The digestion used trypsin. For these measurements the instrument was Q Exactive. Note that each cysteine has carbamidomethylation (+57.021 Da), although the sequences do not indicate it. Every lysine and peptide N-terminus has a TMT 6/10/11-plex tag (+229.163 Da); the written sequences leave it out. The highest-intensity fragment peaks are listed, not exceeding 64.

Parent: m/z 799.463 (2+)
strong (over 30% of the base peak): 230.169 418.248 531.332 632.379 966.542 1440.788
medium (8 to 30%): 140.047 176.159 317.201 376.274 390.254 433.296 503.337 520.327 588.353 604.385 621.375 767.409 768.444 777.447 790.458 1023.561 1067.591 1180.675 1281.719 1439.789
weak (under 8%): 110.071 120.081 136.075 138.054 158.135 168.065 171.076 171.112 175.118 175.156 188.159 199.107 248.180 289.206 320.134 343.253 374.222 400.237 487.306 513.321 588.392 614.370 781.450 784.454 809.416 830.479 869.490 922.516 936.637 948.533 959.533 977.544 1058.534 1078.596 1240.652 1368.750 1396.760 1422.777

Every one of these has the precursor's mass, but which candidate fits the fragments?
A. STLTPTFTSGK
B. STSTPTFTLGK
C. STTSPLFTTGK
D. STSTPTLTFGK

It's A: STLTPTFTSGK. Count the b and y ions that match: 17 for A, 6 for B, 6 for C and 6 for D.

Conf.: 0.99
Peak annotations:
* 966.54 = y7+
* 230.17 = cleaved tag
* 632.38 = b4+
* 531.33 = b3+
* 418.25 = b2+
* 621.38 = y4+
* 1067.59 = y8+
* 317.20 = b1+
* 790.46 = prec-H2O++
* 520.33 = y3+
* 376.27 = y1+
* 433.30 = y2+
* 768.44 = y5+
* 503.34 = a3+
* 604.39 = a4+
* 1180.68 = y9+
* 1281.72 = y10+
* 390.25 = a2+
* 289.21 = a1+
* 869.49 = y6+
* 614.37 = b4-H2O+
* 830.48 = b6+
* 948.53 = y7-H2O+
* 977.54 = b7+
* 513.32 = b3-H2O+
* 1078.60 = b8+
* 120.08 = Imm-F
* 400.24 = b2-H2O+
* 199.11 = TP internal
* 959.53 = b7-H2O+
* 171.11 = TP-CO internal